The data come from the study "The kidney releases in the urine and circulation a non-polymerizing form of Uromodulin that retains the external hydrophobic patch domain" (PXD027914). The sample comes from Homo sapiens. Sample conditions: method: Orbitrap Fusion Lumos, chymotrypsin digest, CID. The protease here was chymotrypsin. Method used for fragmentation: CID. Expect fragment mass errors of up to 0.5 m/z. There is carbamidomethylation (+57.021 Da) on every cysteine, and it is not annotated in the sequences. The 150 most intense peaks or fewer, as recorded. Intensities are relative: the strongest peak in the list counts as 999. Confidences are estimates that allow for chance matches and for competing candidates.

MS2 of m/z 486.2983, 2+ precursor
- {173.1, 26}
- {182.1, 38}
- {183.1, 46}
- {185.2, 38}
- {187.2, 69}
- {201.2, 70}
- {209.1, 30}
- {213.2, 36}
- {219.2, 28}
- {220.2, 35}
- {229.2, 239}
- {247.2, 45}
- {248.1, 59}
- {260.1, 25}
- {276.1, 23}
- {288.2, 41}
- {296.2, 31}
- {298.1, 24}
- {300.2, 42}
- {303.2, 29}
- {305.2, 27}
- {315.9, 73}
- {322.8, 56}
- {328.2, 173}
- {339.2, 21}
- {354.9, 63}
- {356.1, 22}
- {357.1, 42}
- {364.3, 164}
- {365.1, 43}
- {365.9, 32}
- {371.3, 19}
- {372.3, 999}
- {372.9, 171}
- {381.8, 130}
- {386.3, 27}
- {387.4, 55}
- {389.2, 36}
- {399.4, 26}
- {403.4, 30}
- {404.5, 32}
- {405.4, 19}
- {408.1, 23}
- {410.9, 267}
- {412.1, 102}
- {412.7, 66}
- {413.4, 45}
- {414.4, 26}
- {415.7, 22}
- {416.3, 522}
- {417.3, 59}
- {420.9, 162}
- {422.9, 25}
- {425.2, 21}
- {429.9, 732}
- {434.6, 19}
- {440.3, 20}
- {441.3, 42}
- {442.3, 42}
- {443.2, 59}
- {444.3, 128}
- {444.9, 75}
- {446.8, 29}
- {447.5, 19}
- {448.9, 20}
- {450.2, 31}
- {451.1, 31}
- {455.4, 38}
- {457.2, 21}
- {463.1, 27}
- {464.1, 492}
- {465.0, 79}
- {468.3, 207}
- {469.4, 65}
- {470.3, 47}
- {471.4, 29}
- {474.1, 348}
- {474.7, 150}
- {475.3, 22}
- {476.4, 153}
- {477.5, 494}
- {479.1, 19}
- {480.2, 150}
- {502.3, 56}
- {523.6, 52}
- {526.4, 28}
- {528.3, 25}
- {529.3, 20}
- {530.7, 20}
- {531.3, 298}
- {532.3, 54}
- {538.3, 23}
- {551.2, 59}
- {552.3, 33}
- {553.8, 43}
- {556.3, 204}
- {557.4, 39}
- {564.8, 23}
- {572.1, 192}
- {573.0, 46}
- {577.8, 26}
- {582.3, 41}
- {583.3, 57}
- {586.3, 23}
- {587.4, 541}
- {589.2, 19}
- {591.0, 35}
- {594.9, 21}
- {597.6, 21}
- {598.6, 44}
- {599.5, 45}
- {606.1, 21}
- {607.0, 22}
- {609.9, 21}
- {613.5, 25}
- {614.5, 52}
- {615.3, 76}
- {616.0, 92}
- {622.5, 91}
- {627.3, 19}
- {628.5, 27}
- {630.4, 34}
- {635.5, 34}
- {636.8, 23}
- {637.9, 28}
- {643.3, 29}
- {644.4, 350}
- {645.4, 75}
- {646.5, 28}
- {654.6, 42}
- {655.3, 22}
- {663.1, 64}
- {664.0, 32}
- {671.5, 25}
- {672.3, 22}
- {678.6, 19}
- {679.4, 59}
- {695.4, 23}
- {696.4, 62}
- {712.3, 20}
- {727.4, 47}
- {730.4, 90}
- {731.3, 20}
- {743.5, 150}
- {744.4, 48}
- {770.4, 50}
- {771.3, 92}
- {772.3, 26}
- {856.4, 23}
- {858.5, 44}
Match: LDVLDKRL, very high
PTMs: none
Explained intensity: 40%
Bond coverage: 6 of 7
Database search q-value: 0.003
Protein: Pro-epidermal growth factor (EGF, P01133)
Protein's organism: Homo sapiens
Observed mass: 970.582 Da
Peaks accounted for: y6(2+) = 372.3 | y7(2+) = 429.9 | y3 = 416.3 | precursor-H2O(2+) = 477.5 | y5 = 644.4 | y4 = 531.3 | b2 = 229.2 | b5 = 556.3 | b3 = 328.2 | b7(2+) or y7-H2O(2+) = 420.9 | y6 = 743.5 | y5 13C = 645.4 | a2 = 201.2 | y3 13C = 417.3 | y4 13C = 532.3 | y6 13C = 744.4 | y7 = 858.5 | b4 = 441.3 | a3 = 300.2 | y2 = 288.2 | b5 13C = 557.4 | b5-H2O = 538.3